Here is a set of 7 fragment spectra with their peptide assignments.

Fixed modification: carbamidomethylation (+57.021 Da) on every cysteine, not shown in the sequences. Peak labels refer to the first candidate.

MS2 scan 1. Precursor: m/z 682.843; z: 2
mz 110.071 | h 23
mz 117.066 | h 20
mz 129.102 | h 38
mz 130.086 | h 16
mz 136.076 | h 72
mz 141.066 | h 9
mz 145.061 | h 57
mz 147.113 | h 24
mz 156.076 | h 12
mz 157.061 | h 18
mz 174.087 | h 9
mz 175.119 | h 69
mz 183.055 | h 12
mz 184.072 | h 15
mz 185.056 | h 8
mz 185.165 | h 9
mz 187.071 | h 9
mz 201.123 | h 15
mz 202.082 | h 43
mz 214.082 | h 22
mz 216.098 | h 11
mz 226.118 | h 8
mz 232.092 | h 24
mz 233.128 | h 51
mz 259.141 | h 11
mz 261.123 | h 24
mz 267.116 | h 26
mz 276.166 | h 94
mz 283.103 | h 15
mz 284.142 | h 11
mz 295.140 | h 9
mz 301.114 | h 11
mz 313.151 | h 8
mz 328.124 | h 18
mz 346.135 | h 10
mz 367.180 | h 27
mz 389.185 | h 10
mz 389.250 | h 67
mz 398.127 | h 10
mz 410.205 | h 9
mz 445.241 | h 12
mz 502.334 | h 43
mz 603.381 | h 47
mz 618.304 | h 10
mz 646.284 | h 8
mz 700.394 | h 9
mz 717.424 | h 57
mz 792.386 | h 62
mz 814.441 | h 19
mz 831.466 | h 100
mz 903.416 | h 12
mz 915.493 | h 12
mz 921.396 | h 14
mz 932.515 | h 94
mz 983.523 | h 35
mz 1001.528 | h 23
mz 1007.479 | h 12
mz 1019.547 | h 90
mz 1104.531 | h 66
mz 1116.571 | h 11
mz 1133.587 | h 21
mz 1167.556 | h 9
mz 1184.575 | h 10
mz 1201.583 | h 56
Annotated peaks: 117.066 (a2) | 145.061 (b2) | 174.087 (int(SN-CO)) | 175.119 (y1) | 184.072 (int(SN-H2O)) | 202.082 (int(SN)) | 214.082 (b3-H2O) | 216.098 (int(TN)) | 232.092 (b3) | 259.141 (y2-NH3) | 276.166 (y2) | 328.124 (b4-H2O) | 346.135 (b4) | 389.250 (y3) | 502.334 (y4) | 603.381 (y5) | 700.394 (y6-NH3) | 717.424 (y6) | 814.441 (y7-NH3) | 831.466 (y7) | 915.493 (y8-NH3) | 932.515 (y8) | 1001.528 (y9-H2O) | 1019.547 (y9) | 1116.571 (y10-NH3) | 1133.587 (y10)
Leading candidate: SGSNSTNNTLITR
ID confidence: very strong, 99%
Modifications: none
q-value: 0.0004
Order taken from the database: S1-G2

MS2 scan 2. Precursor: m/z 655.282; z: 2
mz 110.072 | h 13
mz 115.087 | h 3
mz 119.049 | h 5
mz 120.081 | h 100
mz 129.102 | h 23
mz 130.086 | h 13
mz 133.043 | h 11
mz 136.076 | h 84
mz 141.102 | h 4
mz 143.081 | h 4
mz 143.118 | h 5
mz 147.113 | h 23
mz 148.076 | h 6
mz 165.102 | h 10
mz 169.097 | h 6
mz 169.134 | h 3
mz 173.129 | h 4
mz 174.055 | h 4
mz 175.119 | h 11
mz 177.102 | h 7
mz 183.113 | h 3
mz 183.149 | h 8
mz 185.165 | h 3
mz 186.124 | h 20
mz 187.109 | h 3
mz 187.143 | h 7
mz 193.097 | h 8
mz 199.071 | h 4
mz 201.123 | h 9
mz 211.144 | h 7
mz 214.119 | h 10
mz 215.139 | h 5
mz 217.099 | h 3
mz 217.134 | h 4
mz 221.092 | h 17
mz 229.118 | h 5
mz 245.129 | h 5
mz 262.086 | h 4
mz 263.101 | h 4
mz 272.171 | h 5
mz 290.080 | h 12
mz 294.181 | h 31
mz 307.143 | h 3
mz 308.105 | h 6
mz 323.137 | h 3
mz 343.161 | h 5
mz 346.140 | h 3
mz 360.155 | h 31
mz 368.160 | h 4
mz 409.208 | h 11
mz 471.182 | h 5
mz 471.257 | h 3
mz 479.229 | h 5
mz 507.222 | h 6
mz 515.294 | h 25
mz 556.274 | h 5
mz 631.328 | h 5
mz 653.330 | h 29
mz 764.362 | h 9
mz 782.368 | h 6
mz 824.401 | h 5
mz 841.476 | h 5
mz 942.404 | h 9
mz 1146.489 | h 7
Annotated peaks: 120.081 (imm(F)) | 129.102 (y1-H2O) | 130.086 (y1-NH3) | 133.043 (imm(C(cam))) | 136.076 (imm(Y)) | 147.113 (y1) | 193.097 (a2) | 217.134 (int(PF-CO)) | 221.092 (b2) | 245.129 (int(PF)) | 262.086 (int(CE-CO)) | 263.101 (int(FD)) | 290.080 (int(CE)) | 294.181 (y2) | 308.105 (int(FC)) | 360.155 (int(PFD)) | 368.160 (b3) | 409.208 (y3) | 507.222 (int(PFDF)) | 556.274 (y4) | 653.330 (y5) | 764.362 (y6-H2O) | 782.368 (y6) | 942.404 (y7) | 1146.489 (y9)
Leading candidate: YGFCEPFDFK
ID confidence: very strong, 99%
Modifications: only the fixed ones
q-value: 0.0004
Order taken from the database: none

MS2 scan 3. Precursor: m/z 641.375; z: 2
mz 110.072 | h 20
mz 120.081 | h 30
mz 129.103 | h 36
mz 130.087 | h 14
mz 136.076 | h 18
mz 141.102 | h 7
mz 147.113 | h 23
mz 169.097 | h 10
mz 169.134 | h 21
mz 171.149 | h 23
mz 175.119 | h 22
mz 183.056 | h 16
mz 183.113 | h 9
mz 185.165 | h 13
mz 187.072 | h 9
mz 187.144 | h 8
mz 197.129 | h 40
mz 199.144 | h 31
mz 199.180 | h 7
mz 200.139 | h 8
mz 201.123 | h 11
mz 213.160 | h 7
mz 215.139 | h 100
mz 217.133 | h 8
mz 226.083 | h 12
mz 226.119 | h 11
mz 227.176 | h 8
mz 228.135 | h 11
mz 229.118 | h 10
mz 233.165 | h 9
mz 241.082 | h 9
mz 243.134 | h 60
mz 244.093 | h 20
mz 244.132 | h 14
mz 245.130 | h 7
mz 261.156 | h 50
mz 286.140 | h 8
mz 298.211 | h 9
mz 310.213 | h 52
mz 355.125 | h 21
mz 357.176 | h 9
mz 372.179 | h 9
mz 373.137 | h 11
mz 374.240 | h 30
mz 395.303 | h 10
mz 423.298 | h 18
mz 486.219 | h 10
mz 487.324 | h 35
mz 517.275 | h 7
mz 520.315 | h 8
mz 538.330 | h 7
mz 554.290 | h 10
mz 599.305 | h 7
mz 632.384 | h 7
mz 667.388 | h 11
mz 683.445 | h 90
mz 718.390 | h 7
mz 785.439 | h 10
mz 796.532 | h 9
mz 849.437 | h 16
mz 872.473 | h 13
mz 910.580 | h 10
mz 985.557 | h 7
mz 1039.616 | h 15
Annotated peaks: 129.103 (y1-H2O) | 130.087 (y1-NH3) | 147.113 (y1) | 169.134 (int(PV-CO)) | 185.165 (int(VL-CO)) | 197.129 (int(PV)) | 199.180 (int(LL-CO)) | 200.139 (int(NL-CO)) | 213.160 (int(VL)) | 215.139 (a2) | 226.083 (int(EN-H2O)) | 227.176 (int(LL)) | 228.135 (int(NL)) | 243.134 (b2) | 244.093 (int(EN)) | 244.132 (y2-NH3) | 261.156 (y2) | 310.213 (int(LPV)) | 355.125 (int(EEN-H2O)) | 357.176 (int(ENL)) | 372.179 (b3) | 373.137 (int(EEN)) | 374.240 (y3) | 423.298 (int(LPVL)) | 486.219 (b4) | 487.324 (y4) | 520.315 (y9(2+)) | 599.305 (b5) | 683.445 (y6) | 796.532 (y7) | 910.580 (y8) | 1039.616 (y9)
Leading candidate: LEENLPVLLNK
ID confidence: very strong, 99%
Modifications: none
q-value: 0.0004
Order taken from the database: L1-E2, P6-V7

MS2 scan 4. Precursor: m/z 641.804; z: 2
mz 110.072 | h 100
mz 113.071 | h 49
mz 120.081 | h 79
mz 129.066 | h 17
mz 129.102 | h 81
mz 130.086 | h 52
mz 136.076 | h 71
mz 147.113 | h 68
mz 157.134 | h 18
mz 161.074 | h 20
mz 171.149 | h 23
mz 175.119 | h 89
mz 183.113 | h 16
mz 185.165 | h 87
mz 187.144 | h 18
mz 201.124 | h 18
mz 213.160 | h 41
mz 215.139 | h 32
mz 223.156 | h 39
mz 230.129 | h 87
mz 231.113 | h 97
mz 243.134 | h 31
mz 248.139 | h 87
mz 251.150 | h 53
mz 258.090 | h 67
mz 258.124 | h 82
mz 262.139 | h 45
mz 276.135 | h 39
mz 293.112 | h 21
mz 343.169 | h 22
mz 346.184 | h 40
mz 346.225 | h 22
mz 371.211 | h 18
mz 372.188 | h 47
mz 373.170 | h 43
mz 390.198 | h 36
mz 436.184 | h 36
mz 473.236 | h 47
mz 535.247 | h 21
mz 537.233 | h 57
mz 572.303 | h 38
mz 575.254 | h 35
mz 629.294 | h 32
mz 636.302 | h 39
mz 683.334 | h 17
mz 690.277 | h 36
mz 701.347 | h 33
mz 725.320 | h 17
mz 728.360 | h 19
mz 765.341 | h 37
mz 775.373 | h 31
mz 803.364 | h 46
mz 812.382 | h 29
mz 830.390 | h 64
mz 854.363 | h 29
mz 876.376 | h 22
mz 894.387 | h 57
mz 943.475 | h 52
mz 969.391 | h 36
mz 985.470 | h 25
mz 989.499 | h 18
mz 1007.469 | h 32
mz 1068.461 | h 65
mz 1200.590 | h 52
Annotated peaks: 120.081 (imm(F)) | 129.102 (y1-H2O) | 130.086 (y1-NH3) | 147.113 (y1) | 248.139 (a2) | 258.124 (b2-H2O) | 262.139 (y2) | 276.135 (b2) | 371.211 (b3-H2O) | 372.188 (b3-NH3) | 373.170 (y3-NH3) | 390.198 (y3) | 473.236 (y4-CH4SO) | 537.233 (y4) | 572.303 (y5-CH4SO) | 629.294 (b5-H2O) | 636.302 (y5) | 701.347 (y6-CH4SO) | 728.360 (b6-H2O) | 765.341 (y6) | 830.390 (y7-CH4SO) | 876.376 (b7-NH3) | 894.387 (y7) | 943.475 (y8-CH4SO) | 1007.469 (y8)
Leading candidate: QFIEEVM[+15.9949]QDK
ID confidence: very strong, 99%
Modifications: oxidation on M7
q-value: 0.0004
Order taken from the database: Q1-F2

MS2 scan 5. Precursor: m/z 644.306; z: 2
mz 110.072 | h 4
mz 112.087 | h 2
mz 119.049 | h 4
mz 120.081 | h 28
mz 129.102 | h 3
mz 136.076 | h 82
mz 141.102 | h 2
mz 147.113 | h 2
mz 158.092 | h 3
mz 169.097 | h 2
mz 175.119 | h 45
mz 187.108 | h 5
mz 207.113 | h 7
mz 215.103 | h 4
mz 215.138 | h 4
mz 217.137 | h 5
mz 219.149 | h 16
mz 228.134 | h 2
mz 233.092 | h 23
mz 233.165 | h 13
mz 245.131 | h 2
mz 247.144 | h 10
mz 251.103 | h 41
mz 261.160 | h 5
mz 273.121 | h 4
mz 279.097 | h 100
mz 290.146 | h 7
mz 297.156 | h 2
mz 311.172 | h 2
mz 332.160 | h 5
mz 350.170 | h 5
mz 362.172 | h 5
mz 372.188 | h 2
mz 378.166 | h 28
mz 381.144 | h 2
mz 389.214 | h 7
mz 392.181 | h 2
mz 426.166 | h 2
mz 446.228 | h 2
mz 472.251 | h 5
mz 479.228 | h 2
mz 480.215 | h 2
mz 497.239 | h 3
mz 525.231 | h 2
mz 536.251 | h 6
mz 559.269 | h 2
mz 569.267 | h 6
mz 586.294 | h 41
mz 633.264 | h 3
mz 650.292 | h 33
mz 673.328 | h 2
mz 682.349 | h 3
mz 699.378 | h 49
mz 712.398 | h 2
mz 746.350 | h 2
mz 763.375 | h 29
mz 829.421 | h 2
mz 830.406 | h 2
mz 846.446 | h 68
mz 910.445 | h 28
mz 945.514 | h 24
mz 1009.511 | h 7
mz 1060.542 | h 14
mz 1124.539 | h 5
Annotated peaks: 112.087 (imm(R-NH3)) | 120.081 (imm(F)) | 136.076 (imm(Y)) | 158.092 (y1-NH3) | 175.119 (y1) | 187.108 (int(DV-CO)) | 215.103 (int(DV)) | 219.149 (int(VF-CO)) | 228.134 (int(IN)) | 233.165 (int(FI-CO)) | 247.144 (int(VF)) | 251.103 (a2) | 261.160 (int(FI)) | 273.121 (y2-NH3) | 279.097 (b2) | 290.146 (y2) | 350.170 (a3) | 362.172 (int(DVF)) | 372.188 (y3-NH3) | 378.166 (b3) | 389.214 (y3) | 472.251 (y4-CH4SO) | 497.239 (a4) | 525.231 (b4) | 536.251 (y4) | 586.294 (y5-CH4SO) | 633.264 (y5-NH3) | 650.292 (y5) | 699.378 (y6-CH4SO) | 746.350 (y6-NH3) | 763.375 (y6) | 846.446 (y7-CH4SO) | 910.445 (y7) | 945.514 (y8-CH4SO) | 1009.511 (y8) | 1060.542 (y9-CH4SO) | 1124.539 (y9)
Leading candidate: YDVFINM[+15.9949]VDR
ID confidence: very strong, 99%
Modifications: oxidation on M7
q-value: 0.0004
Order taken from the database: none

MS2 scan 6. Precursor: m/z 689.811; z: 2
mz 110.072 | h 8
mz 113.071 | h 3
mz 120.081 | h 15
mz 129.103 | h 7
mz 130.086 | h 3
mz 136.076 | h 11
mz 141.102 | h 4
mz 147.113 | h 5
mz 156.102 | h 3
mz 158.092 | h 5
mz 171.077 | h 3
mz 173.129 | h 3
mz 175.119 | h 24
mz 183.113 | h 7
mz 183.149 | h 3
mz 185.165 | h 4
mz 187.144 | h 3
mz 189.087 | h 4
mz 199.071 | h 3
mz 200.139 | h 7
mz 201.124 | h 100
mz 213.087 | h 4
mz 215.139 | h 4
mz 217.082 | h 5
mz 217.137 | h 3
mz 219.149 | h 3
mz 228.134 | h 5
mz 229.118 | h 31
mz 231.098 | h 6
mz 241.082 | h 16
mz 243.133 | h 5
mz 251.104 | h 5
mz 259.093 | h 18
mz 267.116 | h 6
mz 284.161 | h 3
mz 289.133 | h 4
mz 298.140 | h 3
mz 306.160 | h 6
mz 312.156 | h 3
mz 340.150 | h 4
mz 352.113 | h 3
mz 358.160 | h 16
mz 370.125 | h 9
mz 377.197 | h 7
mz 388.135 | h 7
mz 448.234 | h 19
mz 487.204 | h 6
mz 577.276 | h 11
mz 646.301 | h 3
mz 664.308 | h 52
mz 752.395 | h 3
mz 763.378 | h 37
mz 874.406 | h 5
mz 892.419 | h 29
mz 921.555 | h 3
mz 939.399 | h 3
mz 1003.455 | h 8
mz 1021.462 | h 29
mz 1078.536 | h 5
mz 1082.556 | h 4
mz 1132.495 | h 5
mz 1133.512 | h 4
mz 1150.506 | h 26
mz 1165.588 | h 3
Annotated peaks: 158.092 (y1-NH3) | 175.119 (y1) | 189.087 (int(SE-CO)) | 199.071 (int(SE-H2O)) | 201.124 (a2) | 215.139 (int(IE-CO)) | 217.082 (int(SE)) | 229.118 (b2) | 231.098 (int(EE-CO)) | 241.082 (int(EE-H2O)) | 243.133 (int(IE)) | 259.093 (int(EE)) | 289.133 (y2-NH3) | 306.160 (y2) | 340.150 (b3-H2O) | 358.160 (b3) | 370.125 (int(EEE-H2O)) | 377.197 (y3) | 388.135 (int(EEE)) | 448.234 (y4) | 487.204 (b4) | 577.276 (y5) | 646.301 (y6-H2O) | 664.308 (y6) | 763.378 (y7) | 874.406 (y8-H2O) | 892.419 (y8) | 1003.455 (y9-H2O) | 1021.462 (y9) | 1132.495 (y10-H2O) | 1150.506 (y10)
Leading candidate: DIEEEVSEAAMR
ID confidence: very strong, 99%
Modifications: none
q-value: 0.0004
Order taken from the database: D1-I2

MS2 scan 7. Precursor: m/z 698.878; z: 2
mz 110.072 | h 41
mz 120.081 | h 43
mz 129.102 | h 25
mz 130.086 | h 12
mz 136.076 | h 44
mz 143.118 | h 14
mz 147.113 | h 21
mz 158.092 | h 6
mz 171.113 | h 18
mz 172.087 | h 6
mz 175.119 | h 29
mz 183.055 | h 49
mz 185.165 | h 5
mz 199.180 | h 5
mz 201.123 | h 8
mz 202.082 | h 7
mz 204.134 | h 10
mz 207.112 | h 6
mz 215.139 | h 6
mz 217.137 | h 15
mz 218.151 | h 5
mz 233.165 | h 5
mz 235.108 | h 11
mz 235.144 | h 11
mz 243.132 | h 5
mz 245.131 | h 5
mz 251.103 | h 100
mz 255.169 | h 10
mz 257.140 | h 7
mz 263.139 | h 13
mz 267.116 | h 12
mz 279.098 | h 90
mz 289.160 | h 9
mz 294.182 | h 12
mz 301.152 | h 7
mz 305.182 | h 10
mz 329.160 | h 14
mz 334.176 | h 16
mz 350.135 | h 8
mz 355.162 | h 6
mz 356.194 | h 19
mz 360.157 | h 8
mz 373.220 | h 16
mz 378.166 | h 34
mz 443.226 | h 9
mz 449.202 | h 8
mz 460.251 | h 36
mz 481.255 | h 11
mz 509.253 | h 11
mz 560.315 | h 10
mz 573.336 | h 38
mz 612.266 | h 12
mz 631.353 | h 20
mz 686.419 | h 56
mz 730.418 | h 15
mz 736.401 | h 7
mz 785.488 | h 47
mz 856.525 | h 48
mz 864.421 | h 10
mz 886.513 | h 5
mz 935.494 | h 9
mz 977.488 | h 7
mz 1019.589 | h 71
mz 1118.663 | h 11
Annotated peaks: 136.076 (imm(Y)) | 143.118 (int(AV-CO)) | 158.092 (y1-NH3) | 171.113 (int(AV)) | 175.119 (y1) | 201.123 (int(IS)) | 207.112 (int(YA-CO)) | 235.108 (int(YA)) | 235.144 (int(YV-CO)) | 251.103 (a2) | 263.139 (int(YV)) | 279.098 (b2) | 334.176 (int(VYA)) | 356.194 (y3-NH3) | 360.157 (b3-H2O) | 373.220 (y3) | 378.166 (b3) | 443.226 (y4-NH3) | 460.251 (y4) | 573.336 (y5) | 612.266 (b5) | 686.419 (y6) | 785.488 (y7) | 856.525 (y8) | 1019.589 (y9) | 1118.663 (y10)
Leading candidate: DYVYAVIISPTR
ID confidence: very strong, 99%
Modifications: none
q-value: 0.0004
Order taken from the database: D1-Y2, P10-T11

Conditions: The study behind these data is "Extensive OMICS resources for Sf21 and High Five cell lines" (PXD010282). Organisms in this study: Spodoptera frugiperda and Trichoplusia ni. Digestion enzyme: trypsin. Note that fragments of known charge are reported as if singly charged.